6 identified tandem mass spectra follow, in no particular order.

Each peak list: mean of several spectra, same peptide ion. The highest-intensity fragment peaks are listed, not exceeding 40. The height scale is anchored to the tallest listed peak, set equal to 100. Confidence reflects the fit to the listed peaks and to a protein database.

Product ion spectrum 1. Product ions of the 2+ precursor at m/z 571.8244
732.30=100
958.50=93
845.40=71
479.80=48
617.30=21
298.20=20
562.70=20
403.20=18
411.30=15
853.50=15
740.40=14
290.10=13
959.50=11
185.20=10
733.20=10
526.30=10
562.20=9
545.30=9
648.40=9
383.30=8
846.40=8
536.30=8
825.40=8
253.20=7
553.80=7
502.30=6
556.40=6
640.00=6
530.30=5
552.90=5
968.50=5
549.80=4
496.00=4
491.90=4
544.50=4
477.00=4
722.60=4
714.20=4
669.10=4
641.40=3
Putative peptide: AILLDDVIDR, probability 0.99
Molecular formula: C50H87N13O17 | Share of listed intensity explained: 85% | Bonds covered: 9 of 9 | Order not fixed by the main ion series: none
Assigned peaks: 185.20 [b2] | 290.10 [y2] | 298.20 [b3] | 383.30 [a4] | 403.20 [y3] | 411.30 [b4] | 479.80 [y8²⁺] | 502.30 [y4] | 526.30 [b5] | 536.30 [y9²⁺] | 562.70 [parent-H2O²⁺] | 617.30 [y5] | 641.40 [b6] | 732.30 [y6] | 733.20 [y6 isotope] | 740.40 [b7] | 825.40 [a8] | 845.40 [y7] | 846.40 [y7 isotope] | 853.50 [b8] | 958.50 [y8] | 959.50 [y8 isotope] | 968.50 [b9]

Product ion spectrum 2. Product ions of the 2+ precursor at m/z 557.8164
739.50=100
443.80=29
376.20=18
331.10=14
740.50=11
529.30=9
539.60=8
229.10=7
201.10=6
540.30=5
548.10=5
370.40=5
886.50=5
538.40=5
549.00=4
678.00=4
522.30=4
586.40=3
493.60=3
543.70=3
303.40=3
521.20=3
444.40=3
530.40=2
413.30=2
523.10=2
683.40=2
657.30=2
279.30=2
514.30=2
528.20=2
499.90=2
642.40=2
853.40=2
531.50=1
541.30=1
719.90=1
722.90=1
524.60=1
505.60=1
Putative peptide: DLFPLPGLSR, probability 0.99
Molecular formula: C52H83N13O14 | Share of listed intensity explained: 66% | Bonds covered: 4 of 9 | Order not fixed by the main ion series: D1-L2, P4-L5, G7-R10
Assigned peaks: 201.10 [a2] | 229.10 [b2] | 370.40 [y7²⁺] | 376.20 [b3] | 443.80 [y8²⁺] | 529.30 [y5] | 530.40 [y5 isotope] | 586.40 [b5] | 683.40 [b6] | 739.50 [y7] | 886.50 [y8]

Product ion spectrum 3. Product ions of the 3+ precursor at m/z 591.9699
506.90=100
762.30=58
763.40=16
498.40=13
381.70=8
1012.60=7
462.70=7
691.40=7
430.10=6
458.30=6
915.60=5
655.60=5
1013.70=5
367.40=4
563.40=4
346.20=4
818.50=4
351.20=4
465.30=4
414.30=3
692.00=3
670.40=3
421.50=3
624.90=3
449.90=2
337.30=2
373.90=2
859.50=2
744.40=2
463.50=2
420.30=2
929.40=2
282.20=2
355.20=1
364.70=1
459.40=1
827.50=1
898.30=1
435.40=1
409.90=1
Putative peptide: HPDPPAM(ox)PSRLPDSLK, probability 0.90
Molecular formula: C77H124N22O24S | Share of listed intensity explained: 65% | Bonds covered: 2 of 15 | Order not fixed by the main ion series: H1-M7, S9-K16
Assigned peaks: 458.30 [y8²⁺] | 506.90 [y9²⁺] | 762.30 [b7] | 763.40 [b7 isotope] | 859.50 [b8] | 915.60 [y8] | 1012.60 [y9] | 1013.70 [y9 isotope]

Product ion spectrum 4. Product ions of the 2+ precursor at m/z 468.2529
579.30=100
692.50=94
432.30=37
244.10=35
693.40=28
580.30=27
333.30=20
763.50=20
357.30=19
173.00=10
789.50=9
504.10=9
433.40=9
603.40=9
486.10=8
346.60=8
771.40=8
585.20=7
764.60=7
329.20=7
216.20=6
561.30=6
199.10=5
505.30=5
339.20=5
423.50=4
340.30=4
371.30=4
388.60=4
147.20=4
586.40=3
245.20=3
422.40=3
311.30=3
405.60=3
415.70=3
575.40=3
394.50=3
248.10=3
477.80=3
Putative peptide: DGALFVWK, probability 0.99
Molecular formula: C46H66N10O11 | Share of listed intensity explained: 88% | Bonds covered: 6 of 7 | Order not fixed by the main ion series: D1-G2
Assigned peaks: 147.20 [y1] | 173.00 [b2] | 216.20 [a3] | 244.10 [b3] | 329.20 [a4] | 333.30 [y2] | 339.20 [b4-H2O] | 357.30 [b4] | 432.30 [y3] | 433.40 [y3 isotope] | 486.10 [b5-H2O] | 504.10 [b5] | 575.40 [a6] | 579.30 [y4] | 580.30 [y4 isotope] | 585.20 [b6-H2O] | 603.40 [b6] | 692.50 [y5] | 693.40 [y5 isotope] | 763.50 [y6] | 764.60 [y6 isotope] | 771.40 [b7-H2O] | 789.50 [b7]

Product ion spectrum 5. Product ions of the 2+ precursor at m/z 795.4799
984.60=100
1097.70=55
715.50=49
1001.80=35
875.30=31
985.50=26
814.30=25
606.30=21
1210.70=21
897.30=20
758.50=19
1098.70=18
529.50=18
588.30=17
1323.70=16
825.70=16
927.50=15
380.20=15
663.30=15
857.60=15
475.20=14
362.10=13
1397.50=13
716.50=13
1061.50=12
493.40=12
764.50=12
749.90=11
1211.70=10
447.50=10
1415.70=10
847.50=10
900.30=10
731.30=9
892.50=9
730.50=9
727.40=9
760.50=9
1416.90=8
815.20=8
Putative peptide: EHLILGLVWQIIR, probability 0.99
Molecular formula: C76H124N20O17 | Share of listed intensity explained: 76% | Bonds covered: 9 of 12 | Order not fixed by the main ion series: E1-H2, Q10-I12
Assigned peaks: 362.10 [b3-H2O] | 380.20 [b3] | 475.20 [b4-H2O] | 493.40 [b4] | 529.50 [y4] | 588.30 [b5-H2O] | 606.30 [b5] | 663.30 [b6] | 715.50 [y5] | 716.50 [y5 isotope] | 758.50 [b7-H2O] | 814.30 [y6] | 815.20 [y6 isotope] | 847.50 [a8] | 857.60 [b8-H2O] | 875.30 [b8] | 927.50 [y7] | 984.60 [y8] | 985.50 [y8 isotope] | 1061.50 [b9] | 1097.70 [y9] | 1098.70 [y9 isotope] | 1210.70 [y10] | 1211.70 [y10 isotope] | 1323.70 [y11] | 1415.70 [b12]

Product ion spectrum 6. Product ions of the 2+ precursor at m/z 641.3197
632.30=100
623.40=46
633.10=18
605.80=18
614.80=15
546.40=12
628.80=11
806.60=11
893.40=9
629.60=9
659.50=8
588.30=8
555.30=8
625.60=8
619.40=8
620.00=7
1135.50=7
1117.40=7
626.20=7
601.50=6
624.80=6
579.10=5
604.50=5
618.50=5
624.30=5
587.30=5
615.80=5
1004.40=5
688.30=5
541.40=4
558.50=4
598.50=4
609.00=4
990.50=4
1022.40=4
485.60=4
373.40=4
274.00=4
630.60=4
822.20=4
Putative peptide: GDTDSFNTALLK, probability 0.99
Molecular formula: C55H88N14O21 | Share of listed intensity explained: 55% | Bonds covered: 8 of 11 | Order not fixed by the main ion series: G1-D2, N7-A9
Assigned peaks: 274.00 [b3] | 373.40 [y3] | 546.40 [y10-H2O²⁺] | 555.30 [y10²⁺] | 623.40 [b6] | 624.30 [b6 isotope] | 632.30 [parent-H2O²⁺] | 659.50 [y6] | 806.60 [y7] | 893.40 [y8] | 990.50 [y9-H2O] | 1004.40 [b10-H2O] | 1022.40 [b10] | 1135.50 [b11]

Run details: Sample origin: Schizosaccharomyces pombe. Fragmentation mode: CID. Fragment m/z values are accurate only to about 0.5.